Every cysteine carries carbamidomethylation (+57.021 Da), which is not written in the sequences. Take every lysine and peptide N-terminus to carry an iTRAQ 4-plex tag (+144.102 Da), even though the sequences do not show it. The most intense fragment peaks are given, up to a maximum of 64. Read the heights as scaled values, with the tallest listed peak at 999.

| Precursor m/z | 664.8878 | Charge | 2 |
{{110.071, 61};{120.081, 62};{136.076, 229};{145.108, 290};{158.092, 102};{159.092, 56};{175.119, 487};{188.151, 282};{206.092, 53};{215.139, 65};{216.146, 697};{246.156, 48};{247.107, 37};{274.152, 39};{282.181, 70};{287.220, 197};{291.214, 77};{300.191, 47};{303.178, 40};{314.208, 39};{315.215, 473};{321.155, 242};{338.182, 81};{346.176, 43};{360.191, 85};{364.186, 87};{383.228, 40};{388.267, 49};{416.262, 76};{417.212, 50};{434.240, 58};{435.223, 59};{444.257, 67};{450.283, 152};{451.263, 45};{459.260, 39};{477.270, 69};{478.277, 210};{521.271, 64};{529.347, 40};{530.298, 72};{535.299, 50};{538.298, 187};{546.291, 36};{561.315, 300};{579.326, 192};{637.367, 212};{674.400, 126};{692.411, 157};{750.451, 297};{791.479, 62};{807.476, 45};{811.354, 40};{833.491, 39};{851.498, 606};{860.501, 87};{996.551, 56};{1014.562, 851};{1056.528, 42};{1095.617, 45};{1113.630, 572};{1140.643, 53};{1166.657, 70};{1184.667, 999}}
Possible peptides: {"AVYTLVSLYR": "confident"}
Modified residues: only the fixed ones | Mass error: -0.8 ppm | Backbone bonds with an ion: 9 of 9 | Source protein: Diablo IAP-binding mitochondrial protein (Diablo, Q9JIQ3) | Protein positions: 104-113 | Order taken from the database: none
Peak annotations:
y8: 1014.562
b1: 216.146
y7: 851.498
y9: 1113.630
y1: 175.119
b2: 315.215
b4-H2O: 561.315
y6: 750.451
tag ion: 145.108
a1: 188.151
y2-NH3: 321.155
immonium Y: 136.076
y5: 637.367
b3: 478.277
a2: 287.220
b4: 579.326
y4: 538.298
b5: 692.411
a3: 450.283
b5-H2O: 674.400
y1-NH3: 158.092
int(VYT): 364.186
b7-H2O: 860.501
y2: 338.182
int(LVS-H2O): 282.181
int(VYTL): 477.270
int(TL): 215.139
y4-NH3: 521.271
b6: 791.479
y3-NH3: 434.240
y8-H2O: 996.551
int(LVS): 300.191
y9-H2O: 1095.617
y3: 451.263
int(VYT-H2O): 346.176
y7-H2O: 833.491
int(TLV): 314.208

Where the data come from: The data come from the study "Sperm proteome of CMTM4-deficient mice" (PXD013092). Origin (species): Mus musculus. Cmtm4 knockout mice made by CRISPR-Cas9 show male infertility. Sperm proteins from pooled knockout and wild-type mice were compared by iTRAQ-labelled quantitative proteomics. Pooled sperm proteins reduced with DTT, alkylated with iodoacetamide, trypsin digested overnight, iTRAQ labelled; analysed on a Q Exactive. Experimental condition: material: sperm; itraq mix: Cmtm4 knockout and wild type. Digest: trypsin. Spectra from Q Exactive.